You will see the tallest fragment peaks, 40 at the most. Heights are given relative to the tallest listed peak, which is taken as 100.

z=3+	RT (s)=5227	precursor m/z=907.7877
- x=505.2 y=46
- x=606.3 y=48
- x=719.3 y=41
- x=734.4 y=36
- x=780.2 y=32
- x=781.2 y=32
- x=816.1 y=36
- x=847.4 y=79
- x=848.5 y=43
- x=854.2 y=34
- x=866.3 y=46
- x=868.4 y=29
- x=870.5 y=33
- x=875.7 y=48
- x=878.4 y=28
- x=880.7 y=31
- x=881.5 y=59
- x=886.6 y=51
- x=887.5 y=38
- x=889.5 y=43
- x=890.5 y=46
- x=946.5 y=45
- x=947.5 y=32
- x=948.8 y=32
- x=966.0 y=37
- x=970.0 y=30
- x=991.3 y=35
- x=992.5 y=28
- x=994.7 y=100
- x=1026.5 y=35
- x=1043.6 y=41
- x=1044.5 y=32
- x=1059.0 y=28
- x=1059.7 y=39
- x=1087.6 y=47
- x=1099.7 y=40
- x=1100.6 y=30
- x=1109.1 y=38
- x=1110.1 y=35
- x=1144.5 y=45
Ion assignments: 505.2 is y5, 606.3 is y6, 719.3 is y7, 847.4 is y8, 946.5 is y9, 1059.7 is y10, 966.0 is y18^2, 994.7 is y19^2, 1087.6 is y21^2, 734.4 is b7, 1059.0 is b20^2, 1109.1 is b21^2, 848.5 is y8 13C, 947.5 is y9 13C
Possible sequences:
1. GVDIYSVGIGDVDDQELVQITGTAEK | 0.90
Calculated mass: 2720.3392 Da | Precursor error: +0.7 ppm | Intensity explained: 40% | From protein: Collagen alpha-6(VI) chain (Col6a6, Q8C6K9) | Position in protein: 1128-1153 | Organism: Mus musculus | Neutral mass: 2720.341 Da

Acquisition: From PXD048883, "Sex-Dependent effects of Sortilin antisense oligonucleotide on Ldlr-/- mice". Biological source: Mus musculus. Aortic arches bead-homogenized, digested with the iST kit (30 µg protein); label-free nanoLC-MS/MS on C18 (90 min gradient) with an Orbitrap Fusion Lumos, top-speed CID and ion-trap MS/MS. Sample details: material: aortic arch; genotype: Ldlr knockout; medium: high-fat diet; time: 15 weeks of treatment; treatment: control antisense oligonucleotide (ASO-CT). Enzyme used for proteolysis: trypsin. Setup: Orbitrap Fusion Lumos, CID. Low-resolution MS/MS; allow 0.5 m/z on fragment masses.